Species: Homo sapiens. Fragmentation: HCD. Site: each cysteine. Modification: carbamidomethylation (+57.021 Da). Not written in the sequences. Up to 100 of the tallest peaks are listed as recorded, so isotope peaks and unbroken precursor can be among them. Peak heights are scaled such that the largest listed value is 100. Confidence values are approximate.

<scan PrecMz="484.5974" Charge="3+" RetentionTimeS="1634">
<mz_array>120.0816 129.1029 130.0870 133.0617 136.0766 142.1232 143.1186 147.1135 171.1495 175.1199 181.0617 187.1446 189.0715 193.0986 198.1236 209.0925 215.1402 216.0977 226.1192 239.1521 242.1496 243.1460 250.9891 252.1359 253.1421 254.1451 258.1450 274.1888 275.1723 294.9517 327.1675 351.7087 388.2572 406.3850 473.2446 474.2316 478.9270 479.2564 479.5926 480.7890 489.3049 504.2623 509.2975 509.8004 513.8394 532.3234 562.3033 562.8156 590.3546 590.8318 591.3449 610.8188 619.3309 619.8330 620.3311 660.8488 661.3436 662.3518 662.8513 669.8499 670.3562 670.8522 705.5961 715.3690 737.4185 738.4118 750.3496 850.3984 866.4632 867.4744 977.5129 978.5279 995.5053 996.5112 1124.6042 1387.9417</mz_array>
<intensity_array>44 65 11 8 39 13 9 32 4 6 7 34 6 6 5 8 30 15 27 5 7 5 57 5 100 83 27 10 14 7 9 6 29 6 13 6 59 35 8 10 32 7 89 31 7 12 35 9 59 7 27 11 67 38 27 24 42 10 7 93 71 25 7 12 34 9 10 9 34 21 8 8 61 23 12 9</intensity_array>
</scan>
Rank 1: ITNKEEFTTLQK (very strong, 99%)
Mods: none; Calculated monoisotopic mass: 1450.7668 Da; Precursor error: +2.5 ppm; Explained intensity: 59%; Cleavages seen: 11 of 11; Observed mass: 1450.770 Da
Peak assignments: 120.0816: immonium F, 129.1029: y1-H2O+, 130.0870: y1-NH3+, 147.1135: y1+, 187.1446: a2+, 215.1402: b2+, 216.0977: int(TN), 242.1496: int(LQ), 243.1460: int(NK), 258.1450: y2-NH3+, 275.1723: y2+, 388.2572: y3+, 473.2446: b8-H2O++, 478.9270: prec-NH3+++, 489.3049: y4+, 562.3033: y9++, 590.3546: y5+, 610.8188: y10-NH3++, 619.3309: y10++, 619.8330: y10++ M+1, 620.3311: y10++ M+2, 660.8488: y11-H2O++, 661.3436: y11-NH3++, 669.8499: y11++, 670.3562: y11++ M+1, 670.8522: y11++ M+2, 715.3690: b6+, 737.4185: y6+, 866.4632: y7+, 867.4744: y7+ M+1, 995.5053: y8+, 996.5112: y8+ M+1